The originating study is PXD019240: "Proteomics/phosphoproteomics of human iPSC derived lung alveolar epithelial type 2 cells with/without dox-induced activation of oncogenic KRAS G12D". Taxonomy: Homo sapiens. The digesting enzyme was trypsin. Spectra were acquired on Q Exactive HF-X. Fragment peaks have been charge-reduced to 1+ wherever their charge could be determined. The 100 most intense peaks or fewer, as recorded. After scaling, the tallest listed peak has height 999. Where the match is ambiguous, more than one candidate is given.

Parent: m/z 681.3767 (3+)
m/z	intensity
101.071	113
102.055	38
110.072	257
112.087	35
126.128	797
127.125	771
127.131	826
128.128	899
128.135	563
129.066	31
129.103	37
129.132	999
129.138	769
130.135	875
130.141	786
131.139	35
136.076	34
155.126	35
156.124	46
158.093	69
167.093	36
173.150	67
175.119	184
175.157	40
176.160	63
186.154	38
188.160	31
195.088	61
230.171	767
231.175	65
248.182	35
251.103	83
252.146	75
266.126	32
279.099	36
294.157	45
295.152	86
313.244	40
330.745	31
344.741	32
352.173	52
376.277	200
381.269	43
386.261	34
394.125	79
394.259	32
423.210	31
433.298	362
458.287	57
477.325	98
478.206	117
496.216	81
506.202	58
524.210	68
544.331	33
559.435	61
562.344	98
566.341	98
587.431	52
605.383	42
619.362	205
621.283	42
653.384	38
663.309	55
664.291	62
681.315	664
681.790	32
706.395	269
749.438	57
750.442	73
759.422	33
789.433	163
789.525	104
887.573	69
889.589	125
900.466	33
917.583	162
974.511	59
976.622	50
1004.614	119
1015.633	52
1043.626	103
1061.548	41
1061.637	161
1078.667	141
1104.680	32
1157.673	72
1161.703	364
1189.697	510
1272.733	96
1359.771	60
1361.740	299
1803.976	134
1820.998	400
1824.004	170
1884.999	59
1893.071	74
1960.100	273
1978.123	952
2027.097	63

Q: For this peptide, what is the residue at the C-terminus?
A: Residue: lysine (K).

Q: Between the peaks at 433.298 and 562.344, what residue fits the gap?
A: gap=129.046; residue=glutamate (E); residue mass=129.043

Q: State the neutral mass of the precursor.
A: In daltons, 2041.108, from (m/z − 1.00728) × 3.

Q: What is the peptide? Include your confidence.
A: [+229.1629]-K[+229.1629]TTQSGQM[+15.9949]SGEGK[+229.1629]
Confidence in the match: 99%

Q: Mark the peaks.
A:
101.071 immonium Q
102.055 immonium E
126.128 reporter ion
127.125 reporter ion
127.131 reporter ion
128.128 reporter ion
128.135 reporter ion
129.132 reporter ion
129.138 reporter ion
130.135 reporter ion
130.141 reporter ion
131.139 reporter ion
230.171 intact tag
231.175 intact tag 13C
344.741 b2²⁺
376.277 y1
386.261 b3-H2O²⁺
433.298 y2
544.331 y3-H2O
559.435 a1
562.344 y3
587.431 b1
619.362 y4
706.395 y5
789.433 y6-CH4SO
789.525 b3
889.589 a4
917.583 b4
974.511 y8-CH4SO
976.622 a5
1004.614 b5
1043.626 b6-H2O
1061.548 y9-CH4SO
1061.637 b6
1161.703 a7
1189.697 b7
1272.733 b8-CH4SO
1359.771 b9-CH4SO

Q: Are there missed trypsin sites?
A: Count: 1. Location: after K1.

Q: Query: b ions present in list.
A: b1, b2, b3, b4, b5, b6 and b7.